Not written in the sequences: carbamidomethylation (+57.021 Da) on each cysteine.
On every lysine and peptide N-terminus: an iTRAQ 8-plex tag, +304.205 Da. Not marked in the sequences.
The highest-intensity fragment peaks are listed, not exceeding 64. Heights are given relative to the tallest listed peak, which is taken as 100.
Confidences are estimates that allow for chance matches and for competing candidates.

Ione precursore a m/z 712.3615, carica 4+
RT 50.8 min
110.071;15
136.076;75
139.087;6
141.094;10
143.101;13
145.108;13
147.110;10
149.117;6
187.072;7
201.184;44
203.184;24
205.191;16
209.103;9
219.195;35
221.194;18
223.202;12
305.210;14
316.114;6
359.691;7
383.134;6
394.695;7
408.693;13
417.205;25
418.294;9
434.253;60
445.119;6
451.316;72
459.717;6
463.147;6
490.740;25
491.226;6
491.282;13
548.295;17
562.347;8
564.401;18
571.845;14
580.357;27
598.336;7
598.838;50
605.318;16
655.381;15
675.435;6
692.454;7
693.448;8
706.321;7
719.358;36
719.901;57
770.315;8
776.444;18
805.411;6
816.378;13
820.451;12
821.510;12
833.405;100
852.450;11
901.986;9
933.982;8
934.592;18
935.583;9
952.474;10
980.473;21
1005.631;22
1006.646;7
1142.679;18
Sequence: EGGGNNFYGEEM[Oxidation]VHALEQLK (0.99)
Modified residues: oxidation on M12
Error: +0.1 ppm
Explained intensity: 56%
Bonds covered: 15 of 19
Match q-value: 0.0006
Source protein: Glutathione synthetase (Gss, P46413)
Location: 368-387
Measured neutral mass: 2845.417 Da
Annotation: y1+ +K 451.316 | y2+ +L 564.401 | y3+ +Q 692.454 | y4+ +E 821.510 | y5+ +L 934.592 | y6+ +A 1005.631 | y7+ +H 1142.679 | y7++ 571.845 | y12++ 852.450 | y13++ +Y 933.982 | b1+ +E 434.253 | b2+ +G 491.282 | b3+ +G 548.295 | b4+ +G 605.318 | b5+ +N 719.358 | b6+ +N 833.405 | b7+ +F 980.473 | y3-NH3+ 675.435 | y12-CH4SO++ 820.451 | y13-CH4SO++ 901.986 | b6-NH3+ 816.378 | a6+ 805.411 | a7+ 952.474 | int GE 187.072 | int HA 209.103 | int GEE 316.114 | int GEEM[Oxidation] 463.147 | imm(H) 110.071 | imm(Y) 136.076 | whole tag 305.210 | y5+ isotope 935.583 | y6+ isotope 1006.646

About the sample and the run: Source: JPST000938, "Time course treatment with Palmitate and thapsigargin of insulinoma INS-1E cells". The specimen is from Rattus rattus. Conditions of this sample: material: INS-1E insulinoma cells; strain: INS-1E. Enzymatic digestion was performed using trypsin. MS instrument: LTQ Orbitrap Velos | fragmentation: HCD.